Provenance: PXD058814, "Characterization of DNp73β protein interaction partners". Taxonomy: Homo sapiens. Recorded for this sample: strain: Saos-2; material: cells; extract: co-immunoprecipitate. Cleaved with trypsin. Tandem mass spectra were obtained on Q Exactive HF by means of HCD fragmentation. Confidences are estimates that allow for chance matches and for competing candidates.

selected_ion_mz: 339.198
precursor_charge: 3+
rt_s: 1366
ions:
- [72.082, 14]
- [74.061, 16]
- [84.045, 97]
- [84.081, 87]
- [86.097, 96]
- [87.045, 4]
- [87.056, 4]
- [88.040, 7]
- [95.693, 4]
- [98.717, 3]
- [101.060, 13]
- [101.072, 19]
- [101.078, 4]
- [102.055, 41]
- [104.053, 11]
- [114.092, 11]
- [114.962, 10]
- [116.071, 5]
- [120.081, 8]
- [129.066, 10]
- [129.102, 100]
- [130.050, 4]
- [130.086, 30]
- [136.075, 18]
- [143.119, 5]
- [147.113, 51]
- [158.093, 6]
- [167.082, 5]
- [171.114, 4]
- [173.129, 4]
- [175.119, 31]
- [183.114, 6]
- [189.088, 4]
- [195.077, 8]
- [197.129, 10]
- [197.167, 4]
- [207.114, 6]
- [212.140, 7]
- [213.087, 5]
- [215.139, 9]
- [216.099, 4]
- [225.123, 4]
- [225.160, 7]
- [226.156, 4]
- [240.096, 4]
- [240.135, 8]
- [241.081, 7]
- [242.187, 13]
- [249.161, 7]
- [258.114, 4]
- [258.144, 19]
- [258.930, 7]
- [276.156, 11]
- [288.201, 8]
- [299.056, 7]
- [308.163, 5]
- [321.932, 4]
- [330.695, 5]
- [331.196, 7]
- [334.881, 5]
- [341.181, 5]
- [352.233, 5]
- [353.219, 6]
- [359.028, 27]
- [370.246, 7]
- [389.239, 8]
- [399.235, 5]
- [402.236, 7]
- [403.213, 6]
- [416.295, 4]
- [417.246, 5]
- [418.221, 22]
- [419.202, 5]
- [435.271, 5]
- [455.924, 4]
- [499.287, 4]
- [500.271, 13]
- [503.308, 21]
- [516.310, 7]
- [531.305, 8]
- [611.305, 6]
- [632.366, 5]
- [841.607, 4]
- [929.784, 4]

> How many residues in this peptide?
Residue count: 8.

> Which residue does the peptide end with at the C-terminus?
That is lysine (K).

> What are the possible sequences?
- KLQEQLEK: 99%

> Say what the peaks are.
74.06: y1++
84.05: E-H2O immonium
84.08: K-NH3 immonium
86.10: L/I immonium
101.07: Q immonium
102.06: E immonium
129.10: y1-H2O+
130.09: y1-NH3+
147.11: y1+
225.16: b2-NH3+
242.19: b2+
258.14: y2-H2O+
276.16: y2+
352.23: b3-H2O+
353.22: b3-NH3+
370.25: b3+
389.24: y3+
499.29: b4+
500.27: y4-NH3+

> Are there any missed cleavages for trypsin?
1, namely after K1.

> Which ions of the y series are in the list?
y1, y2 and y3.